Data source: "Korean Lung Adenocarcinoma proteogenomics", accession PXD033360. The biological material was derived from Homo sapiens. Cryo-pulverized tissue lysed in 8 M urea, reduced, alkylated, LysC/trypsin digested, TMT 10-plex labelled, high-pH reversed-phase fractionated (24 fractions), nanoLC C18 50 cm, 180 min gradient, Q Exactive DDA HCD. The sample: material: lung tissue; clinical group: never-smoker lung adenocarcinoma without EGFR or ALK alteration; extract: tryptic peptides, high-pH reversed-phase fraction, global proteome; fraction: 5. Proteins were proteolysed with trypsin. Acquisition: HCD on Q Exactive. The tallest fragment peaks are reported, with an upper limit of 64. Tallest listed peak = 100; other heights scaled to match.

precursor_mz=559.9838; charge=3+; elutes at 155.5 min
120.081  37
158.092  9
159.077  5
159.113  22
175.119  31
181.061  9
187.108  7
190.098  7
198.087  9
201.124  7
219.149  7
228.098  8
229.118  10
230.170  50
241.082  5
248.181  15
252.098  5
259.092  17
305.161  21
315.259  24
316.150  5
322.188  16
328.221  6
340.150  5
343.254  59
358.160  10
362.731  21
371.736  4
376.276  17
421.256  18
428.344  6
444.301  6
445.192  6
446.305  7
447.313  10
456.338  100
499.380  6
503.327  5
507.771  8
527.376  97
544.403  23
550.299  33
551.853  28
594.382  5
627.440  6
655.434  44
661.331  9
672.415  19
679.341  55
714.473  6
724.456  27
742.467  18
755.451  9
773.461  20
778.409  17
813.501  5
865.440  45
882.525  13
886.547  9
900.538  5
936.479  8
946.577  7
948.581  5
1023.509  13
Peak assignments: 175.12 y1+ +R, 322.19 y2+ +F, 421.26 y3+ +V, 550.30 y4+ +E, 679.34 y5+ +E, 778.41 y6+ +V, 865.44 y7+ +S, 936.48 y8+ +A, 1023.51 y9+ +S, 343.25 b1+ +[TMT6plex]-I, 456.34 b2+ +L, 527.38 b3+ +A, 655.43 b4+ +Q, 742.47 b5+ +S, 813.50 b6+ +A, 900.54 b7+ +S, 158.09 y1-NH3+, 305.16 y2-NH3+, 661.33 y5-H2O+, 724.46 b5-H2O+, 882.53 b7-H2O+, 315.26 a1+, 428.34 a2+, 499.38 a3+, 627.44 a4+, 714.47 a5+, 159.08 internal SA, 159.11 internal SV-CO, 187.11 internal SV, 201.12 internal VE-CO, 229.12 internal VE, 241.08 internal EE-H2O, 259.09 internal EE, 316.15 internal SVE, 340.15 internal VEE-H2O, 358.16 internal VEE, 445.19 internal SVEE, 120.08 Imm-F, 230.17 tag ion
First choice: [TMT6plex]-ILAQSASVEEVFR (0.99)
Elemental formula: C72[13C]4H125N18[15N]O23 | Monoisotopic mass: 1676.9300 Da | Precursor mass error: -0.3 ppm | Intensity explained: 77% | Bond coverage: 12 of 12 | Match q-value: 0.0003 | Precursor neutral mass: 1676.930 Da | Order not shown by the fragments: none